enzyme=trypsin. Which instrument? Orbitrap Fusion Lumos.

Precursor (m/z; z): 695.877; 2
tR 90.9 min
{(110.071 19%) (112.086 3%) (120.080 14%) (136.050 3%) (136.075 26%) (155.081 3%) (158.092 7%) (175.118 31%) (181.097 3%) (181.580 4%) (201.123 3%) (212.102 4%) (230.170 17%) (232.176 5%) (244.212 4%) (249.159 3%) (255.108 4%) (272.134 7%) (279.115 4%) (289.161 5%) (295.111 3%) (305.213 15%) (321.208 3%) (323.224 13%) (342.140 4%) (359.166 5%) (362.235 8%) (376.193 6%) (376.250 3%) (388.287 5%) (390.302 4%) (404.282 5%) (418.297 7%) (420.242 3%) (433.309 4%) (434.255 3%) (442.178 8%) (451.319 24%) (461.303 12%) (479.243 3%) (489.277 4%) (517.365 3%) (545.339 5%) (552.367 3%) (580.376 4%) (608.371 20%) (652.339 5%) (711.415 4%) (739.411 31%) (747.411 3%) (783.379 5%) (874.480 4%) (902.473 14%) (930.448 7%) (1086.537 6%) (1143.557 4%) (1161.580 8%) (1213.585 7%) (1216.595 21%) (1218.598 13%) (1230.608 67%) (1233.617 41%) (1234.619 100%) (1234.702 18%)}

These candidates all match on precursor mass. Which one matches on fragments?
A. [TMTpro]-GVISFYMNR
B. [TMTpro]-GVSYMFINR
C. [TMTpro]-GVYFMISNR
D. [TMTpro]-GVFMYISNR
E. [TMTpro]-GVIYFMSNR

[TMTpro]-GVFMYISNR (D).

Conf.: 99%
Peak annotations: 112.09: R-17 immonium | 120.08: F immonium | 136.08: Y immonium | 158.09: y1-17 | 175.12: y1 | 272.13: y2-17 | 289.16: y2 | 305.21: intact tag | 359.17: y3-17 | 362.24: b1 | 376.19: y3 | 433.31: a2 | 442.18: int FMY | 461.30: b2 | 489.28: y4 | 580.38: a3 | 608.37: b3 | 652.34: y5 | 711.42: a4 | 739.41: b4 | 783.38: y6 | 874.48: a5 | 902.47: b5 | 930.45: y7